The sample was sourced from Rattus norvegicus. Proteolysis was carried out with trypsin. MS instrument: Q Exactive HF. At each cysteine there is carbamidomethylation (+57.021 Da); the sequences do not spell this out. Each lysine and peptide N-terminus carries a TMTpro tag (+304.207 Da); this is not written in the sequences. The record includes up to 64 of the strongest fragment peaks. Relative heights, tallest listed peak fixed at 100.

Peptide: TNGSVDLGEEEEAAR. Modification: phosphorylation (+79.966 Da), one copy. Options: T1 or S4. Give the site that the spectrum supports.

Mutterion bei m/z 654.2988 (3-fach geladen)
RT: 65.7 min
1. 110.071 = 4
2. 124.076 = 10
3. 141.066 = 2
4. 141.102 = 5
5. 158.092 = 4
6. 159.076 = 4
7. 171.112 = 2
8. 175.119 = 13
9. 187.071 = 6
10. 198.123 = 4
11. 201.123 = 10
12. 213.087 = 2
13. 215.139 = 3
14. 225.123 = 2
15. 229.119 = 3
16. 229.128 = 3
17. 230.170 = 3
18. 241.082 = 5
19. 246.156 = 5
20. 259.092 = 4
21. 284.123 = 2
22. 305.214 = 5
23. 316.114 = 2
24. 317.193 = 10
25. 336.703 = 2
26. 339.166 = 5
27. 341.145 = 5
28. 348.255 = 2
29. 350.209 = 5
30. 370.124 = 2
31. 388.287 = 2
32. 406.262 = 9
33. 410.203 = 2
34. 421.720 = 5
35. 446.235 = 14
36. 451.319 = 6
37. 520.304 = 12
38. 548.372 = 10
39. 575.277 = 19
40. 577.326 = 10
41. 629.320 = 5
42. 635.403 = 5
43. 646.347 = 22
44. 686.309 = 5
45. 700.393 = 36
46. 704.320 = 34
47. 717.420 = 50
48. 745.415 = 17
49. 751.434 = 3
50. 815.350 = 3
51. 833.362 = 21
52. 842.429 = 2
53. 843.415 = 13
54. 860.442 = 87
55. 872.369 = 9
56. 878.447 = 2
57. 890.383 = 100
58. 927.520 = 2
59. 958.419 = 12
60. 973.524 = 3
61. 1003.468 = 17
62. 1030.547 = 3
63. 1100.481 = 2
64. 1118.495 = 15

Ion evidence (b1 at 406.262, b2 at 520.304 and b3 at 577.326) fits S4, not T1. Modification site S4, peptide TNGS[Phospho]VDLGEEEEAAR.

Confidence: firm
Fragment ions:
* 175.119 = y1 +R
* 246.156 = y2 +A
* 317.193 = y3 +A
* 446.235 = y4 +E
* 575.277 = y5 +E
* 704.320 = y6 +E
* 833.362 = y7 +E
* 890.383 = y8 +G
* 1003.468 = y9 +L
* 1118.495 = y10 +D
* 406.262 = b1 +T
* 520.304 = b2 +N
* 577.326 = b3 +G
* 958.419 = b6 +S[Phospho]VD
* 158.092 = y1-NH3
* 229.128 = y2-NH3
* 686.309 = y6-H2O
* 815.350 = y7-H2O
* 872.369 = y8-H2O
* 1100.481 = y10-H2O
* 646.347 = b4-H3PO4
* 745.415 = b5-H3PO4
* 860.442 = b6-H3PO4
* 973.524 = b7-H3PO4
* 1030.547 = b8-H3PO4
* 159.076 = internal GE-CO
* 171.112 = internal LG
* 187.071 = internal GE
* 201.123 = internal DL-CO
* 229.119 = internal DL
* 241.082 = internal EE-H2O
* 259.092 = internal EE
* 316.114 = internal GEE
* 305.214 = cleaved tag